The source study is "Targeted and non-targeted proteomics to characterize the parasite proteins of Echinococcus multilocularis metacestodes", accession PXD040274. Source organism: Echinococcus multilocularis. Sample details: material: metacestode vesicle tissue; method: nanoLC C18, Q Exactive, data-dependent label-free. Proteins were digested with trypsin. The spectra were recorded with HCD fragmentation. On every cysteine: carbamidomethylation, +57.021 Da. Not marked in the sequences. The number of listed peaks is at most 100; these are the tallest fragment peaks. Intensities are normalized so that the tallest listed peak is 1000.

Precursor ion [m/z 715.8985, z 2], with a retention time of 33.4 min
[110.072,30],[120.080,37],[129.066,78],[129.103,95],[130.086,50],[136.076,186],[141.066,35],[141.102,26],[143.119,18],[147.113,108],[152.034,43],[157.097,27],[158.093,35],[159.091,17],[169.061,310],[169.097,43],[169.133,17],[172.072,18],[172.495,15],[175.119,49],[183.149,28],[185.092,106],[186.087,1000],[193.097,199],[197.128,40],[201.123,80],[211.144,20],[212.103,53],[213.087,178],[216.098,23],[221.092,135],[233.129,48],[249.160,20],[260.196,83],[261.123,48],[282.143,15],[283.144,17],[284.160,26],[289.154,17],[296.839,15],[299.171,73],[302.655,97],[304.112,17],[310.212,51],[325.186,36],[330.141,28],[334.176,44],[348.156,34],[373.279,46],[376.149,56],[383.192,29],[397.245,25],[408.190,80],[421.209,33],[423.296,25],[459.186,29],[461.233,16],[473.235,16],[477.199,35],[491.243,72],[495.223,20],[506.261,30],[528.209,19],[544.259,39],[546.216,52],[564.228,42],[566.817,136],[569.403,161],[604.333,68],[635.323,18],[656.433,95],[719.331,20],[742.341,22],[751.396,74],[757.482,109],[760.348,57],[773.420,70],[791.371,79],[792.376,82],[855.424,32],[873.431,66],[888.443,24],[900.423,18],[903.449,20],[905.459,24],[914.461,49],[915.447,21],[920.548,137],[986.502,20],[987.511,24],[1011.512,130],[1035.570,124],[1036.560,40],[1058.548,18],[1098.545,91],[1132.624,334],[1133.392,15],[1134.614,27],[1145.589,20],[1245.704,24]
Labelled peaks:
y1 147.113
y2 260.196
y3 373.279
y5 569.403
y6 656.433
y7 757.482
y8 920.548
y9 1035.570
y10 1132.624
y10^2 566.817
y11 1245.704
b2 186.087
b3 299.171
y1-H2O 129.103
y1-NH3 130.086
b2-NH3 169.061
b3-NH3 282.143
a2 158.093
internal-SP-CO 157.097
internal-PV-CO 169.133
internal-LP-CO 183.149
internal-SP 185.092
internal-PV 197.128
internal-LP 211.144
internal-PD 213.087
internal-SPV 284.160
internal-PVI 310.212
internal-PDY 376.149
internal-SPVI 397.245
internal-PVIL 423.296
internal-PDYT 477.199
internal-PDYTS 564.228
imm(Y) 136.076
Putative IDs: {"GQLPDYTSPVILK": 0.99}
Calculated mass: 1429.7817 Da; Mass error: +0.5 ppm; Matched intensity: 57%; Backbone bonds with an ion: 10 of 12; From protein: Developmentally regulated gtp binding protein 1 (EmuJ_000250600, A0A087W2B0); Residues whose order the peaks leave open: G1-Q2, P9-V10